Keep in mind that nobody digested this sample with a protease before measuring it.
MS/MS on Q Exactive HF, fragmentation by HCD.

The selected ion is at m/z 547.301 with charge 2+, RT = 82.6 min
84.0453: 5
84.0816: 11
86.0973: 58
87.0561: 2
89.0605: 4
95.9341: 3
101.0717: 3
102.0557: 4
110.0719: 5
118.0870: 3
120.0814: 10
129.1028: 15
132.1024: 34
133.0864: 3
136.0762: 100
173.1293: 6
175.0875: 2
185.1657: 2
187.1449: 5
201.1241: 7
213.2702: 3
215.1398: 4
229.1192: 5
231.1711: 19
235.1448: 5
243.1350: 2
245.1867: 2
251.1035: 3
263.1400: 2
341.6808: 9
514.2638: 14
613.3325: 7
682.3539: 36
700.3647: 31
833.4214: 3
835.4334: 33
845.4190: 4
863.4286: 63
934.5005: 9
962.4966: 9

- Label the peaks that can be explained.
  y1 132.1024 | y2 231.1711 | b4 514.2638 | b5 613.3325 | b6 700.3647 | b7 863.4286 | b8 962.4966 | b6-H2O 682.3539 | b6-H2O++ 341.6808 | b7-H2O 845.4190 | a7 835.4334 | a8 934.5005 | int LD-CO 201.1241 | int EL-CO 215.1398 | int LD 229.1192 | int YV-CO 235.1448 | int EL 243.1350 | int SY 251.1035 | int YV 263.1400 | immonium E-H2O 84.0453 | immonium L/I 86.0973 | immonium E 102.0557 | immonium Y 136.0762

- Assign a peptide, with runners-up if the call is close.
  RELDVSYVL
Conf.: very strong, 99%

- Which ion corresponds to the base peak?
  It is immonium Y at m/z 136.0762: the immonium ion of tyrosine.

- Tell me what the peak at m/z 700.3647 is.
  The ion b6 gives the peak at m/z 700.3647; it corresponds to the first 6 residues (RELDVS), charge 1+.

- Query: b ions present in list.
  b4, b5, b6, b7 and b8.